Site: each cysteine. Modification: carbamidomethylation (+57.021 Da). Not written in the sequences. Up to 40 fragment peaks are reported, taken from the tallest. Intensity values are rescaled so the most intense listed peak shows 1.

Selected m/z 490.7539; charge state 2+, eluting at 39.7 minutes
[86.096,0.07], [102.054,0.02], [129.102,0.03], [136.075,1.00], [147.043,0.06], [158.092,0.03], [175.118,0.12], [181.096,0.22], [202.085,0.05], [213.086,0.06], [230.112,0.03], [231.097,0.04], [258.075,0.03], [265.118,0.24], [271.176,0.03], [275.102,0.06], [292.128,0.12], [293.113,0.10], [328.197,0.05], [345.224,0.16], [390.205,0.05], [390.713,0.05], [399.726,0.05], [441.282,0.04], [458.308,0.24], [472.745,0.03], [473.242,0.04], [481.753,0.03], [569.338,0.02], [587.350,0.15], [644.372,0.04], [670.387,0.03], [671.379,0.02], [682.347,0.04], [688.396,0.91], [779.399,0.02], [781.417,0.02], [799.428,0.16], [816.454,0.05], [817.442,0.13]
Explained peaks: imm L/I at 86.096, imm E at 102.054, imm Y at 136.075, y1-17 at 158.092, y1 at 175.118, ET-18 internal at 213.086, ET internal at 231.097, a2 at 265.118, y2-17 at 271.176, b2-18 at 275.102, b2 at 293.113, y3-17 at 328.197, y3 at 345.224, y4-17 at 441.282, y4 at 458.308, parent-18^2 at 481.753, y5-18 at 569.338, y5 at 587.350, y6-18 at 670.387, y6 at 688.396, y7-18 at 799.428, y7 at 817.442
Matches:
1. YETELGLR, probability 0.99
Modifications: none
Chemical formula: C43H69N11O15
Calculated mass: 979.4975 Da
Share of listed intensity explained: 80%
Backbone bonds with an ion: 6 of 7
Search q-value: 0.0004
Stretches of unproven order: G6-L7

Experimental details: Enzymatic digestion was performed using trypsin. These spectra were measured on Orbitrap Fusion Lumos.